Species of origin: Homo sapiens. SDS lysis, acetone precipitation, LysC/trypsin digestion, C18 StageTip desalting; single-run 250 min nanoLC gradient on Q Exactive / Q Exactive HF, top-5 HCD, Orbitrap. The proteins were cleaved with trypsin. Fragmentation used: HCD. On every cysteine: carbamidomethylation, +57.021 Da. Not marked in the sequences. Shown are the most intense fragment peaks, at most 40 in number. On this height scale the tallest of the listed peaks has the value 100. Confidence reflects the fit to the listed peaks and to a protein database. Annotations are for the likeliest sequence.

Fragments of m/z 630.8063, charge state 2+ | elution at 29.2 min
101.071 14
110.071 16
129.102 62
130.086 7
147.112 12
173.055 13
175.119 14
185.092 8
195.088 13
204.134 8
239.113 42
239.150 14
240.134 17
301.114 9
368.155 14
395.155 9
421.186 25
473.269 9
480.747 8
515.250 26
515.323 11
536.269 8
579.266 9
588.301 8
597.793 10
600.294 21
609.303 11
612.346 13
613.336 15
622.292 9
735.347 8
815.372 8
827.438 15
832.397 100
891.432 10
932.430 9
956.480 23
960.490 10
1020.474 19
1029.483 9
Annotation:
147.112 y1 +K
204.134 y2 +G
421.186 y4 +GC
735.347 y7 +NTV
832.397 y8 +P
960.490 y9 +K
480.747 y9++
173.055 b1 +(+43.01)-E
301.114 b2 +Q
129.102 y1-H2O
130.086 y1-NH3
815.372 y8-NH3
536.269 y10-NH3++
622.292 parent-NH3++
101.071 immonium Q
Ranked matches:
1. (+43.01)-EQKPNTVGCGK [99%]
Mods: carbamylation on the N-terminus
Formula: C50H85N17O19S
Calculated monoisotopic mass: 1259.5928 Da
Mass error: +4.1 ppm
Matched intensity: 45%
Backbone bonds with an ion: 7 of 10
From protein: La-related protein 4B (LARP4B, Q92615)
Protein positions: 671-681
Measured neutral mass: 1259.598 Da